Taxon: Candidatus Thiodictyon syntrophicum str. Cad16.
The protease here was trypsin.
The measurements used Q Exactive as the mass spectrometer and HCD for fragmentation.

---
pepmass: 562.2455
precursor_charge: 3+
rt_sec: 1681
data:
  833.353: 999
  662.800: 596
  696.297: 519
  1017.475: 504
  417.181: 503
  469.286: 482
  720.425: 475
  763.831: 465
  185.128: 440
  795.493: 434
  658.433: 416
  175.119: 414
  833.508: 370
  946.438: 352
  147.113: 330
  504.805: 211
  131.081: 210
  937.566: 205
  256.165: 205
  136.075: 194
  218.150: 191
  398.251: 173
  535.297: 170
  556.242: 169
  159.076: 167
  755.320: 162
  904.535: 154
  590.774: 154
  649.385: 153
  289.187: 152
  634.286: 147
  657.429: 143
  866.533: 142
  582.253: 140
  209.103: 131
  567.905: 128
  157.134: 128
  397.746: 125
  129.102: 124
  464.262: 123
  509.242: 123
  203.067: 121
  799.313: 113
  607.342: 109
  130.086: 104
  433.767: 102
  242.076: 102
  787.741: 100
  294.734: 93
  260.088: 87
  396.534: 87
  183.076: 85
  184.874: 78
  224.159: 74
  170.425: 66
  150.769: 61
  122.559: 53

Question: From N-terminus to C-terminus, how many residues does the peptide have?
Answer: It has 15 residues.

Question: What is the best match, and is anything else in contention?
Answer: GTSDGSYAIHNYEDR (0.99)

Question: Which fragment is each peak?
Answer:
mz,ion
833.353,y6
662.800,y11²⁺
696.297,y5
1017.475,y8
417.181,y6²⁺
763.831,y13²⁺
175.119,y1
946.438,y7
131.081,a2
136.075,imm(Y)
556.242,parent-H2O³⁺
159.076,b2
755.320,y13-NH3²⁺
590.774,y9²⁺
634.286,y10²⁺
582.253,y4
509.242,y8²⁺
203.067,int(SD)
242.076,int(SDG-H2O)
260.088,int(SDG)
Another precursor seems to contribute: LAAAHAALLAAK, charge 2, m/z 560.85; its peaks: y1 147.113, b2 185.128, y2 218.150, b3 256.165, y3 289.187, b5 464.262, b6 535.297, y7 657.429